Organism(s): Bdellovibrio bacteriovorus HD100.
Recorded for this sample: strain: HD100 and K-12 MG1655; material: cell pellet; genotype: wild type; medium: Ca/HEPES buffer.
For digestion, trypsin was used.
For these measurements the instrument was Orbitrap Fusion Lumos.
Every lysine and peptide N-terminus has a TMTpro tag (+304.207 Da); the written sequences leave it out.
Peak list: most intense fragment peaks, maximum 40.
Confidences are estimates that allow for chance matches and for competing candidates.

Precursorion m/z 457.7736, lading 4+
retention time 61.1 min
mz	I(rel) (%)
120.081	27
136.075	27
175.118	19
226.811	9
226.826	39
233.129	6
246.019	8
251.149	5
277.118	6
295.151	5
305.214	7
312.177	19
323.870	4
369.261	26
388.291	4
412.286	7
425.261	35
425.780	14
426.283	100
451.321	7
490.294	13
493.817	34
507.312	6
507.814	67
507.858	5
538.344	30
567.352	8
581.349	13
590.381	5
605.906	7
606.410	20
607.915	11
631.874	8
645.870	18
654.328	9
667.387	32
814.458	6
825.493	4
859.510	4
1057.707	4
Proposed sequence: KNYFEIIHR
Estimated confidence: 0.99
Formula: C73[13C]14H136N18[15N]4O20
Theoretical neutral mass: 1827.0652 Da
Error: +0.0 ppm
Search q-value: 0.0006
Protein: histidine kinase (Bd1828, Q6MM20)
Residues: 385-393
Protein's organism: Bdellovibrio bacteriovorus
Neutral mass: 1827.065 Da
Ion assignments: 120.081: F immonium, 136.075: Y immonium, 175.118: y1+, 251.149: int. IH, 277.118: int. FE, 295.151: y2-NH3+, 305.214: cleaved tag, 312.177: y2+, 369.261: b1++, 425.261: y3+, 426.283: b2++, 507.814: b3++, 538.344: y4+, 581.349: b4++, 645.870: b5++, 667.387: y5+, 814.458: y6+